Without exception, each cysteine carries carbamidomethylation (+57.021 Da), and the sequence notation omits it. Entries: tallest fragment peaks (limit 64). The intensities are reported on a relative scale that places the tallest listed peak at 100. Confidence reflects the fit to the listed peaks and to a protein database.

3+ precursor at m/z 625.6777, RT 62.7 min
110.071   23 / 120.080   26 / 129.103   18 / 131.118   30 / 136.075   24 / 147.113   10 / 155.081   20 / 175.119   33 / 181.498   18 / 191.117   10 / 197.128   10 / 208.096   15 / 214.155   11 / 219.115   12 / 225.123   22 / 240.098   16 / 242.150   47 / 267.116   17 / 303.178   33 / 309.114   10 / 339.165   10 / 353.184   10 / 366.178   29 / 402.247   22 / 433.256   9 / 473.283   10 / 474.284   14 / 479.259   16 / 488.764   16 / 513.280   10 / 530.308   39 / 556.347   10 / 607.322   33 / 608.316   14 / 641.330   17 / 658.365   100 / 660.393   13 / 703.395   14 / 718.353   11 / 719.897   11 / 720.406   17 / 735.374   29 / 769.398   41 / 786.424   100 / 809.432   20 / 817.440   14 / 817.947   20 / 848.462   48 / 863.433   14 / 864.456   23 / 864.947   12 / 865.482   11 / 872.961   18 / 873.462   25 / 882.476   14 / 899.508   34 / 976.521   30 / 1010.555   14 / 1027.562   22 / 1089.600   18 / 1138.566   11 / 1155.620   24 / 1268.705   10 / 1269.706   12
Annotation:
m/z 175.119: y(1) +R
m/z 303.178: y(2) +Q
m/z 402.247: y(3) +V
m/z 530.308: y(4) +Q
m/z 658.365: y(5) +Q
m/z 786.424: y(6) +Q
m/z 899.508: y(7) +L
m/z 1027.562: y(8) +Q
m/z 1155.620: y(9) +Q
m/z 1268.705: y(10) +L
m/z 703.395: y(11)^2+ +H
m/z 817.440: y(13)^2+ +LD
m/z 242.150: b(2) +LQ
m/z 607.322: b(5) +LDH
m/z 720.406: b(6) +L
m/z 848.462: b(7) +Q
m/z 976.521: b(8) +Q
m/z 488.764: b(8)^2+
m/z 1089.600: b(9) +L
m/z 513.280: y(4)-NH3
m/z 641.330: y(5)-NH3
m/z 769.398: y(6)-NH3
m/z 882.476: y(7)-NH3
m/z 872.961: y(14)-NH3^2+
m/z 225.123: b(2)-NH3
m/z 214.155: a(2)
m/z 366.178: int LDH
m/z 479.259: int LDHL
m/z 110.071: H immonium
m/z 817.947: y(13)^2+ isotope
m/z 873.462: y(14)-NH3^2+ isotope
m/z 1269.706: y(10) isotope
Suggested sequence: LQLDHLQQLQQQVQR
Confidence: 0.99
Mods: none
Molecular formula: C80H135N27O25
Theoretical neutral mass: 1874.0122 Da
Bond coverage: 12 of 14
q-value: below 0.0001
Protein: PLU-1 family protein (TGME49_253750, S8F7G4)
Position in protein: 8012-8026
Protein's organism: Toxoplasma gondii
Measured neutral mass: 1874.011 Da

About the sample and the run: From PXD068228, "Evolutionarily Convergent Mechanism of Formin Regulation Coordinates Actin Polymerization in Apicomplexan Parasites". Sample source (organism): Toxoplasma gondii ME49. Sample details: strain: ME49; extract: in-gel tryptic digest. Protease: trypsin. What were the spectra measured on? Orbitrap Eclipse.